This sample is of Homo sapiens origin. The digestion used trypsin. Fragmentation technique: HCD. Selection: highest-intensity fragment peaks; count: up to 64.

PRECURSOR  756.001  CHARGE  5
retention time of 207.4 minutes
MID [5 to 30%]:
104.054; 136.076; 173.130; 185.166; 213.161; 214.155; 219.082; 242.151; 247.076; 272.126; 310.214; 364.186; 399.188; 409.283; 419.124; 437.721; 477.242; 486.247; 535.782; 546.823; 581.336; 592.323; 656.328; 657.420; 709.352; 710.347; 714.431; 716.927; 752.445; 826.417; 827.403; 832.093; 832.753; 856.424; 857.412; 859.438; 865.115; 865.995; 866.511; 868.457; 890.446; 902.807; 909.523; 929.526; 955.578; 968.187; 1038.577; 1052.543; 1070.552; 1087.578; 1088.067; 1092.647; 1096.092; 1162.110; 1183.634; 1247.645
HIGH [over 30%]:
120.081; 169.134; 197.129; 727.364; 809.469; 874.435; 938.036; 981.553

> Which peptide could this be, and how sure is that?
QLSPTEAFPVLVGDMDNSGSLNAQVIHQLGPGLRSK
Estimated probability: 99%

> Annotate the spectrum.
{"104.054": "immonium M", "120.081": "immonium F", "169.134": "PV-CO internal", "185.166": "VL-CO internal", "197.129": "PV internal", "213.161": "VL internal", "214.155": "a2", "219.082": "DM-CO internal", "242.151": "b2", "247.076": "DM internal", "272.126": "VGD internal", "310.214": "PVL internal", "399.188": "PTEA internal", "409.283": "PVLV internal", "419.124": "GDMD internal", "546.823": "y10++", "581.336": "PVLVGD internal", "656.328": "b6", "709.352": "b7-H2O", "710.347": "b7-NH3", "714.431": "y7", "716.927": "y13++", "727.364": "b7", "752.445": "y14++", "809.469": "y15++", "832.093": "y24+++", "856.424": "b8-H2O", "857.412": "b8-NH3", "865.115": "y25+++", "874.435": "b8", "902.807": "y26+++", "909.523": "y17++", "929.526": "y18-NH3++", "938.036": "y18++", "955.578": "y9", "968.187": "y28+++", "981.553": "y19++", "1038.577": "y20++", "1052.543": "b10-H2O", "1070.552": "b10", "1087.578": "y21-NH3++", "1092.647": "y10", "1096.092": "y21++", "1183.634": "b11", "1247.645": "y24++"}